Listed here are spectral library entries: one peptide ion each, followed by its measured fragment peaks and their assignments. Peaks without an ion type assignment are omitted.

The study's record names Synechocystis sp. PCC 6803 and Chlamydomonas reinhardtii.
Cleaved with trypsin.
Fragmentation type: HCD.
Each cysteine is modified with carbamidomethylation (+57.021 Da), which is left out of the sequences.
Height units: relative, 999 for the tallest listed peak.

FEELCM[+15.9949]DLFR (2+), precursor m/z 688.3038
120.081 999 imm. F
175.119 137 y1
249.123 767 a2
277.118 595 b2
322.187 124 y2
406.159 236 b3
429.187 97 y6++
435.270 94 y3
485.728 65 y7++
550.296 198 y4
633.333 117 y5-CH4SO
697.333 244 y5
793.367 460 y6-CH4SO
857.362 430 y6
906.450 351 y7-CH4SO
970.442 223 y7
1035.491 506 y8-CH4SO
1081.473 83 y8-H2O
1099.484 335 y8
1164.535 99 y9-CH4SO
1228.530 116 y9
Assignment confidence: 0.99